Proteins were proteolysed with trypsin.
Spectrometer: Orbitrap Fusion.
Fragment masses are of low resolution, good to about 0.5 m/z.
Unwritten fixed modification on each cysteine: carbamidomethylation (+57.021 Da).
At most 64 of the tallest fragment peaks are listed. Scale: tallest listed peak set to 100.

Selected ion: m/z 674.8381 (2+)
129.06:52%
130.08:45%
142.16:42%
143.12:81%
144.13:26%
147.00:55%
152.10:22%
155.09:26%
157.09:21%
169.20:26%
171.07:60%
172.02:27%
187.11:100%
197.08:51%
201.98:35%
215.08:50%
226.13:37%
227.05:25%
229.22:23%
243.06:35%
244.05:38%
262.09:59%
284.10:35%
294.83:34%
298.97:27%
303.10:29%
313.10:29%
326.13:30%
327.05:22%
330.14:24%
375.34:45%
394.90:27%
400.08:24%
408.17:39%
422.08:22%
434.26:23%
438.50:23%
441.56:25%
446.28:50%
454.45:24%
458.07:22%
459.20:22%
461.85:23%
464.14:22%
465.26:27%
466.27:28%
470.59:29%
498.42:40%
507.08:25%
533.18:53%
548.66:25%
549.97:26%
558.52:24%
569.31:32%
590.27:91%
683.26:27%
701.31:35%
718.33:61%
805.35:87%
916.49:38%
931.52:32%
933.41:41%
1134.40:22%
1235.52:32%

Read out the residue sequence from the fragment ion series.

The precursor m/z of 674.8381 at charge 2+ translates to a neutral mass of 1347.662 Da.

With water plus a proton (19.018) as the starting point, the y ladder from the C-terminus reads:
y1 147.00: +127.98 = K/Q
y2 262.09: +115.09 = D
y3 375.34: +113.25 = L/I
y4 446.28: +70.94 = A
y5 533.18: +86.90 = S
y6 590.27: +57.09 = G
y7 718.33: +128.06 = K/Q
y8 805.35: +87.02 = S
y9 933.41: +128.06 = K/Q
y11 1134.40: +200.99 = perhaps N + S (order unknown)
y12 1235.52: +101.12 = T
From the last y ion to the intact peptide (MH+): 113.15 = L/I

So far the sequence reads LT[200.99](K/Q)S(K/Q)GSALD(K/Q), with masses in place of the unread parts. Leu and Ile weigh the same, so both are written L.

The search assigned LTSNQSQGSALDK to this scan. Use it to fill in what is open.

The gap of 200.99 is SN, calculated 201.075.
Its calculated mass is 1347.663 Da, and the precursor gives 1347.662.

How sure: very strong, 99%
Fragment annotation: 129.06 [y1-H2O] | 147.00 [y1] | 187.11 [a2] | 197.08 [b2-H2O] | 215.08 [b2] | 262.09 [y2] | 284.10 [b3-H2O] | 375.34 [y3] | 446.28 [y4] | 533.18 [y5] | 590.27 [y6] | 718.33 [y7] | 805.35 [y8] | 933.41 [y9] | 1134.40 [y11] | 1235.52 [y12]